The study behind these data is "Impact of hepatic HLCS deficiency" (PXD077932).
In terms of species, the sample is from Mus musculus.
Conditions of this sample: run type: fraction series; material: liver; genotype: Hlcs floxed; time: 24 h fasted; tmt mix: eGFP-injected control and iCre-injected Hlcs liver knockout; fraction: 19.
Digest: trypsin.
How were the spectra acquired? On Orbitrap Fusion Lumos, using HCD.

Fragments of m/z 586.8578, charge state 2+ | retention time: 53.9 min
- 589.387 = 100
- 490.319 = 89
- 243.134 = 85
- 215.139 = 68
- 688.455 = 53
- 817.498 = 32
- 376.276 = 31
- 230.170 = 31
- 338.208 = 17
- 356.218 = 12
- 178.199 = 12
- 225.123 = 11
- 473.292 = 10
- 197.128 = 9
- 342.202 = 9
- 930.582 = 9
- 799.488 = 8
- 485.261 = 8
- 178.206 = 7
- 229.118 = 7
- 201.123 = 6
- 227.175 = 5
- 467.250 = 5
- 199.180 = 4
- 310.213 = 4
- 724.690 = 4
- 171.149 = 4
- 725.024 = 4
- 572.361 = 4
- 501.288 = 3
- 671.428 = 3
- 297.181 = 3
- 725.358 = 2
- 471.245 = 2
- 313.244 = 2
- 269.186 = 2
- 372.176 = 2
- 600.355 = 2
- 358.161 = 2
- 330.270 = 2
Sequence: ELLEVVNK[+229.1629]
Posterior probability: 99%
Alternatives: n/a
Modified residues: a TMT 6/10/11-plex tag on K8
Formula: C50[13C]4H94N11[15N]O16
Explained intensity: 90%
Cleavages seen: 6 of 7
Taxon: Mus musculus
Neutral mass: 1171.701 Da
Peak labels:
- 589.387 = 100 = y3
- 490.319 = 89 = y2
- 243.134 = 85 = b2
- 215.139 = 68 = a2
- 688.455 = 53 = y4
- 817.498 = 32 = y5
- 376.276 = 31 = y1
- 230.170 = 31 = intact tag
- 338.208 = 17 = b3-H2O
- 356.218 = 12 = b3
- 178.199 = 12 = ?
- 225.123 = 11 = b2-H2O
- 473.292 = 10 = y2-NH3
- 197.128 = 9 = ?
- 342.202 = 9 = internal LEV
- 930.582 = 9 = y6
- 799.488 = 8 = y5-H2O
- 485.261 = 8 = b4
- 178.206 = 7 = ?
- 229.118 = 7 = internal EV
- 201.123 = 6 = internal EV-CO
- 227.175 = 5 = internal LL
- 467.250 = 5 = b4-H2O
- 199.180 = 4 = internal LL-CO
- 310.213 = 4 = ?
- 724.690 = 4 = ?
- 171.149 = 4 = ?
- 725.024 = 4 = ?
- 572.361 = 4 = y3-NH3
- 501.288 = 3 = ?
- 671.428 = 3 = y4-NH3
- 297.181 = 3 = ?
- 725.358 = 2 = ?
- 471.245 = 2 = ?
- 313.244 = 2 = ?
- 269.186 = 2 = ?
- 372.176 = 2 = ?
- 600.355 = 2 = ?
- 358.161 = 2 = ?
- 330.270 = 2 = ?